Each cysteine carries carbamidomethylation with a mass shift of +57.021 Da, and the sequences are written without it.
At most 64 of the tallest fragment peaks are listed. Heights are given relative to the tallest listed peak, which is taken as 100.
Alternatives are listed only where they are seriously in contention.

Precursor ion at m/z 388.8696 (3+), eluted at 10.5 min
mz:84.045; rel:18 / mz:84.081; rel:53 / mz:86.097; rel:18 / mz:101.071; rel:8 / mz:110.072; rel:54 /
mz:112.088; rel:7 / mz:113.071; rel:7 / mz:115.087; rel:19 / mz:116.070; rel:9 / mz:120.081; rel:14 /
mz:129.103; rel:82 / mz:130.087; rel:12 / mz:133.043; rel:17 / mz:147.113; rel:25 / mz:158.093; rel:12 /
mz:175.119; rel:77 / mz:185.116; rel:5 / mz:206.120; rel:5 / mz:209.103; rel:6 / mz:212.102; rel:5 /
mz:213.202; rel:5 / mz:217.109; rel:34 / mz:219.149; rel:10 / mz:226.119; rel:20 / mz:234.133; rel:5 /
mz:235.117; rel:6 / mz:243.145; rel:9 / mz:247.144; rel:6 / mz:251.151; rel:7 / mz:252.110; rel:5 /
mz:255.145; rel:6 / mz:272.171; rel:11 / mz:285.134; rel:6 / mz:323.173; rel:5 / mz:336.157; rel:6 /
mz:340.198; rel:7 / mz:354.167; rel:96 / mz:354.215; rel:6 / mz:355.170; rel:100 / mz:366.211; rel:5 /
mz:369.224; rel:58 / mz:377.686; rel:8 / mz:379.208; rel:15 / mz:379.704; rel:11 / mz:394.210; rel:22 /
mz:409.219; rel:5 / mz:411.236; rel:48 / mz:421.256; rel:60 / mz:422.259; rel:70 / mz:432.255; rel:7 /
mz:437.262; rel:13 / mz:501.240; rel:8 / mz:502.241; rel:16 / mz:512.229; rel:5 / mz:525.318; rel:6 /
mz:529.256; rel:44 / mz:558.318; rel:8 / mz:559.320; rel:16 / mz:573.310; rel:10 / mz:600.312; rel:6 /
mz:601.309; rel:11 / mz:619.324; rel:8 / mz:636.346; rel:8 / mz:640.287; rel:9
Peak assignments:
175.119  y(1)
369.224  y(3)
84.081  immonium K-NH3
411.236  b(4)
529.256  y(4)
394.210  b(4)-NH3
226.119  b(2)-NH3
84.045  immonium Q-NH3
133.043  immonium C(cam)
158.093  y(1)-NH3
272.171  y(2)
243.145  b(2)
640.287  y(5)-NH3
619.324  b(6)-NH3
377.686  y(6)(2+)
101.071  immonium Q
636.346  b(6)
340.198  b(3)
113.071  b(2)-H2O(2+)
112.088  immonium R-NH3
255.145  y(2)-NH3
206.120  b(4)(2+)
323.173  b(3)-NH3
185.116  y(3)(2+)
512.229  y(4)-NH3
Match: KNPAPQCPPR, 0.99
PTMs: only the fixed ones | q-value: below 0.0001 | Taxon: Mus musculus | Residues whose order the peaks leave open: K1-N2, P5-Q6

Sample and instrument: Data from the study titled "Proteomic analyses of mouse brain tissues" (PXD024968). The sample derives from Mus musculus. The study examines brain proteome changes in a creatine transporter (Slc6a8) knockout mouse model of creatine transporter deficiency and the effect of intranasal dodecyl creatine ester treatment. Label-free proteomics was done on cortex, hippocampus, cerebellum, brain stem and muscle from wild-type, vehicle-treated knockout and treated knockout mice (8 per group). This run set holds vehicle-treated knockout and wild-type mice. Protein digestion was performed with trypsin. These are HCD spectra acquired on Q Exactive HF.